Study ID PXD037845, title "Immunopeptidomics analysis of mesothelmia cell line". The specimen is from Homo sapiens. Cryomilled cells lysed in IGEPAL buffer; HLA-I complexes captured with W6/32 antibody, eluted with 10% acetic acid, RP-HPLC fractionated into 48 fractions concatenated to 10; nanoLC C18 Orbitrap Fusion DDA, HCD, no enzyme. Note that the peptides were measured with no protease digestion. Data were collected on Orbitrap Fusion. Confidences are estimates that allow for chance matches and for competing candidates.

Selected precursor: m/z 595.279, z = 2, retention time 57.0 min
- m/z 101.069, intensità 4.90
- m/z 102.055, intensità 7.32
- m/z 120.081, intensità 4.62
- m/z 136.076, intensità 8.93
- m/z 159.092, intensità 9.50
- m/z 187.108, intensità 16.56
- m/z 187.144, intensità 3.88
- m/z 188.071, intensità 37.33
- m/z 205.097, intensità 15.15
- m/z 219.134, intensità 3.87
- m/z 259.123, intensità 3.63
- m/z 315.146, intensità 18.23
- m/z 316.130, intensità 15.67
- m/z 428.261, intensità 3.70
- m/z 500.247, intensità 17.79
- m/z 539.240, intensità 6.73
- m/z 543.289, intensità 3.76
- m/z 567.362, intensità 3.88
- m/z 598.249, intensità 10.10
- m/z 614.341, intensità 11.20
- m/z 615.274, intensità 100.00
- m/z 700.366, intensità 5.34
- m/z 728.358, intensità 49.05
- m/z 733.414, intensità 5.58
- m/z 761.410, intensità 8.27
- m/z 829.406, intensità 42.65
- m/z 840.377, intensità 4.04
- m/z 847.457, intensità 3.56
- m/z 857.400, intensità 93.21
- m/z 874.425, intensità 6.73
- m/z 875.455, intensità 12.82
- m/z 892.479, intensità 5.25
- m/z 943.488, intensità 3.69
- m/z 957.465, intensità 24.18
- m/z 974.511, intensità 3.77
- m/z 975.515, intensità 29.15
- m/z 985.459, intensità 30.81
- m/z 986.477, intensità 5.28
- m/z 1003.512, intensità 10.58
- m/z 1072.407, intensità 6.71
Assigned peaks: b5 at 615.274 | b7 at 857.400 | b6 at 728.358 | a7 at 829.406 | b8 at 985.459 | a8 at 957.465 | y2-H2O at 315.146 | b4 at 500.247 | y2-NH3 at 316.130 | y1 at 205.097 | b5-NH3 at 598.249 | imm(W) at 159.092 | imm(E) at 102.055 | a6 at 700.366 | b7-NH3 at 840.377
Candidates:
  REVDDLEQW, probability 0.99
Molecular formula: C51H76N14O19
Calculated monoisotopic mass: 1188.5411 Da
Explained intensity: 67%
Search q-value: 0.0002
From protein: Spectrin beta chain, non-erythrocytic 1 (SPTBN1, Q01082)
Location: 1705-1713